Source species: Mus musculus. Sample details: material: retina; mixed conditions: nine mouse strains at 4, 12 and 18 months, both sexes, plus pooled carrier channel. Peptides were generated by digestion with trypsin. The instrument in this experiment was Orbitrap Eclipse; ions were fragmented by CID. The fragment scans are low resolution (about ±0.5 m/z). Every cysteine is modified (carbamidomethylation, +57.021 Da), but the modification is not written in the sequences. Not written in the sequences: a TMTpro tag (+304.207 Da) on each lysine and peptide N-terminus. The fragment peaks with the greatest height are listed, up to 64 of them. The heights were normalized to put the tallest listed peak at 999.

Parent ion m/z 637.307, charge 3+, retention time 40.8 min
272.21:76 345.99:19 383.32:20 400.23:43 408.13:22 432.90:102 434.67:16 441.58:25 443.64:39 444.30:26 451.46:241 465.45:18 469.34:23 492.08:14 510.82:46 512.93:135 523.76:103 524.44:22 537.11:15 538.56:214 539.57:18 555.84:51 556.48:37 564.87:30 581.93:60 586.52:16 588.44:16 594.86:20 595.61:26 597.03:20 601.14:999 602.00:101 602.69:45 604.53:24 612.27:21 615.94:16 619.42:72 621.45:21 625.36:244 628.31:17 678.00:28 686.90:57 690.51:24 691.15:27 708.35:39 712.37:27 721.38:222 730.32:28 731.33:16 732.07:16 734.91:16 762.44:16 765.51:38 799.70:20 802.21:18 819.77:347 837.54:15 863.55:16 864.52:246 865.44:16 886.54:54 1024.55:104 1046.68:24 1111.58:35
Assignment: GGCEGVCSCTSK
Match probability: 0.99
Chemical formula: C63[13C]14H130N18[15N]4O27S3; Monoisotopic mass: 1908.8989 Da; Explained intensity: 38%; Bonds covered: 7 of 11; Protein's organism: Mus musculus; Observed mass: 1908.899 Da; Order taken from the database: G1-E4, C9-T10
Assigned peaks: 451.46 y1, 538.56 y2, 799.70 y4, 886.54 y5, 1046.68 y6, 523.76 y6++, 708.35 b4, 765.51 b5, 864.52 b6, 432.90 b6++, 1024.55 b7, 512.93 b7++, 1111.58 b8, 556.48 b8++, 686.90 b10++, 621.45 y3-H2O, 721.38 b11-H2O++, 539.57 y2 M+1, 865.44 b6 M+1